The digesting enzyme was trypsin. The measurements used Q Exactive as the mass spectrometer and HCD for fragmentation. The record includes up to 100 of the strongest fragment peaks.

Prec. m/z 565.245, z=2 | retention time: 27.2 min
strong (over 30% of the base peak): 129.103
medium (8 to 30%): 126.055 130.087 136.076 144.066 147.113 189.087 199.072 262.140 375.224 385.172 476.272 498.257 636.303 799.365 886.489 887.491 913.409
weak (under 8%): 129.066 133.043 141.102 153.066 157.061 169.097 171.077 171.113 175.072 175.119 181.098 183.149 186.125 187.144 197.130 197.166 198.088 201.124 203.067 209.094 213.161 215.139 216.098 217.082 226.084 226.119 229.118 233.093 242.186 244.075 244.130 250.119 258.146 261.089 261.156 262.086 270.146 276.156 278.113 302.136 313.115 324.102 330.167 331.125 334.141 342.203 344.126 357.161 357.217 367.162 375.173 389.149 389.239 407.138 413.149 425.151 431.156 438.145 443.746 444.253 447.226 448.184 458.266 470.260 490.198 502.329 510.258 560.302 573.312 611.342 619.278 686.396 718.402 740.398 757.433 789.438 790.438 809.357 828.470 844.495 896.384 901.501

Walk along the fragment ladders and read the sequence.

The precursor sits at m/z 565.245 with charge 2+, so the neutral mass is 1128.475 Da.

y series (read from the C-terminus; start 19.018, water plus a proton):
y1 147.113: +128.095 = K
y2 262.140: +115.027 = D
y3 375.224: +113.084 = L/I
y4 476.272: +101.048 = T
y5 636.303: +160.031 = C(+57.02)
y6 799.365: +163.062 = Y
y7 913.409: +114.044 = N
What remains between the final y ion and the whole peptide (MH+)? 216.07 = possibly D + T, or E + S (order not shown)

b ions in order from the N-terminus, measured from a proton (1.007):
b2 217.082: +216.075 = possibly D + T, or E + S (order not shown)
b3 331.125: +114.043 = N

Putting the steps together: [216.075 Da]NYC(+57.02)TLDK. This is not a full sequence. Read L as L or I.

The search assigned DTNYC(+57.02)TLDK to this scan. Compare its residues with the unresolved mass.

Gap 216.075 -> DT (216.075)
Peptide mass: 1128.476 Da (calculated).

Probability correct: 0.99
Explained peaks: [(129.103, "y1-H2O+"), (130.087, "y1-NH3+"), (133.043, "imm C(cam)"), (136.076, "imm Y"), (147.113, "y1+"), (189.087, "a2+"), (199.072, "b2-H2O+"), (217.082, "b2+"), (244.130, "y2-H2O+"), (262.140, "y2+"), (313.115, "b3-H2O+"), (330.167, "TLD internal"), (331.125, "b3+"), (357.217, "y3-H2O+"), (375.224, "y3+"), (407.138, "YC(+57.02)T-H2O internal"), (425.151, "YC(+57.02)T internal"), (438.145, "NYC(+57.02) internal"), (476.272, "y4+"), (490.198, "C(+57.02)TLD internal"), (619.278, "y5-NH3+"), (636.303, "y5+"), (799.365, "y6+"), (896.384, "y7-NH3+"), (913.409, "y7+")]